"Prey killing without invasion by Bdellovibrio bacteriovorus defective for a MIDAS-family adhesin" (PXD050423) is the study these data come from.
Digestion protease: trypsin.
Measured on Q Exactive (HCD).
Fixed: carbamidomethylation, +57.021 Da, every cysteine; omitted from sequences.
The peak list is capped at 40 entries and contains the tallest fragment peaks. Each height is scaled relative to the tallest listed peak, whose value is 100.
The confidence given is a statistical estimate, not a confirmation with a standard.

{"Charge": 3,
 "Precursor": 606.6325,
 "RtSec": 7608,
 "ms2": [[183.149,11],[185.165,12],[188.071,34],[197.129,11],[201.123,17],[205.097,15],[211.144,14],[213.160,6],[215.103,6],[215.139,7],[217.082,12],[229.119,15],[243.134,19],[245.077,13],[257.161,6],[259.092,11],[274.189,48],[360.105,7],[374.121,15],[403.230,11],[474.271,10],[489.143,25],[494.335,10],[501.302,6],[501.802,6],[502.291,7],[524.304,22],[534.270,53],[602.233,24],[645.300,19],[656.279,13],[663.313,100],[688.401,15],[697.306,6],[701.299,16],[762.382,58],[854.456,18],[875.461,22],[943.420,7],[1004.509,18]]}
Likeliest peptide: VDDEELLELVEMEVR (secure, 99%)
Modified residues: none; Molecular formula: C77H128N18O30S; Share of listed intensity explained: 70%; Cleavages seen: 9 of 14; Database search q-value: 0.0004; Cleavage: one end was not made by the enzyme; Order not fixed by the main ion series: V1-D2, D3-L6, V14-R15
Labelled peaks:
274.189,y2
403.230,y3
534.270,y4
663.313,y5
762.382,y6
875.461,y7
1004.509,y8
215.103,b2
701.299,b6
943.420,b8
257.161,y2-NH3
645.300,y5-H2O
185.165,LV-CO internal
201.123,VE-CO internal
213.160,LV internal
215.139,EL-CO internal
217.082,DE-CO internal
229.119,VE internal
243.134,EL internal
245.077,DE internal
259.092,EE internal
360.105,DDE internal
374.121,DEE internal
489.143,DDEE internal